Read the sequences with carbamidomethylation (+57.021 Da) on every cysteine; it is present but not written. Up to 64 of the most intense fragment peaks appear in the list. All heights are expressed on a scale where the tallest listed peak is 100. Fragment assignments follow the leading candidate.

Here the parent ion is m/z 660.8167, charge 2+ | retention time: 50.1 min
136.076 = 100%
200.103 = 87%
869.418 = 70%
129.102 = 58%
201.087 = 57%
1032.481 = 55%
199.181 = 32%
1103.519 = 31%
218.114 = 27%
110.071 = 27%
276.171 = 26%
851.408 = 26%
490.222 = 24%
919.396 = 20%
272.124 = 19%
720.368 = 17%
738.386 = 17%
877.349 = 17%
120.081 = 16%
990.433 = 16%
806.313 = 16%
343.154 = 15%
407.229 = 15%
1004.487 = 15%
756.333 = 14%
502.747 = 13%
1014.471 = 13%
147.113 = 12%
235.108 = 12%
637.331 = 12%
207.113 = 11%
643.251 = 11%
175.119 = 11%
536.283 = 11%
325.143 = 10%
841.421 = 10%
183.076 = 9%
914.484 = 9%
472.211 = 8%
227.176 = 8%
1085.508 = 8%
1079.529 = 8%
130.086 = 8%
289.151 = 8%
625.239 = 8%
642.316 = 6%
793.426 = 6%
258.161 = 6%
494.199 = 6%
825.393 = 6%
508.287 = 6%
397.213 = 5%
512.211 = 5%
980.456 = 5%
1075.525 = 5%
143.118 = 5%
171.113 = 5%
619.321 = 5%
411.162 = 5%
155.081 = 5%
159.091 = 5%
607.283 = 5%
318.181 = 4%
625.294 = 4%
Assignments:
ion	m/z
H immonium	110.071
Y immonium	136.076
int(IG-CO)	143.118
int(IG)	171.113
a2	199.181
y2-H2O	200.103
y2-NH3	201.087
int(YA-CO)	207.113
y2	218.114
b2	227.176
int(YA)	235.108
y3-NH3	272.124
y3	289.151
int(GDHT)	411.162
a5	508.287
b5	536.283
b11-H2O^2	607.283
b6-H2O	619.321
b6	637.331
b7-H2O	720.368
a8	841.421
b8-H2O	851.408
b8	869.418
a9	1004.487
b9-H2O	1014.471
b9	1032.481
a10	1075.525
b10-H2O	1085.508
b10	1103.519
Peptide call: IIGDHTTMYAQA (confidence 0.99)
Calculated mass: 1319.6180 Da; Mass error: +0.7 ppm; Cleavages seen: 6 of 11; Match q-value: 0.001; Measured neutral mass: 1319.619 Da; Cleavage: one end was not made by the enzyme; Order taken from the database: G3-H5, T7-M8, Q11-A12

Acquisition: The proteins underwent trypsin digestion. MS2 spectra: HCD, acquired on Orbitrap Exploris 480.